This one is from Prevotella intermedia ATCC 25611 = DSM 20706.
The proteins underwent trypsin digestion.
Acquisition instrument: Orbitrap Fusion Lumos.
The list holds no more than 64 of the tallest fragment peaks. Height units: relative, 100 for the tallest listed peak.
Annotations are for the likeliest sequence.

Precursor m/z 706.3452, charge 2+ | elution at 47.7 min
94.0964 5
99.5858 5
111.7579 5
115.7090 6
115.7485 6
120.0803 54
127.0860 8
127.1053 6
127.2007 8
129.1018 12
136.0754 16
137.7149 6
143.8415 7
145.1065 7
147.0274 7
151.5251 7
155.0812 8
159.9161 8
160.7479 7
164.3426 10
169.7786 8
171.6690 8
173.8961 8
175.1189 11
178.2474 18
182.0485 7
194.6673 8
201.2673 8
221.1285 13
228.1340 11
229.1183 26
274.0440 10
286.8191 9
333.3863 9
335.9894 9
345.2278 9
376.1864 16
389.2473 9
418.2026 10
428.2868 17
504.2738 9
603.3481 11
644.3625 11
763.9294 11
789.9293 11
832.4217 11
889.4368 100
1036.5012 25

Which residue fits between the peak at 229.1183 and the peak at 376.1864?
The two peaks differ by 147.0681; this matches phenylalanine (F), residue mass 147.0684.

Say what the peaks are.
120.0803 = immonium F, 175.1189 = y(1), 229.1183 = b(2), 376.1864 = b(3), 389.2473 = y(3), 504.2738 = y(4), 603.3481 = y(5), 832.4217 = y(7), 889.4368 = y(8), 1036.5012 = y(9)

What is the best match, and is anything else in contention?
IDFFGNDVDTIR
Conf.: 0.99

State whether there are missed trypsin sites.
None were missed.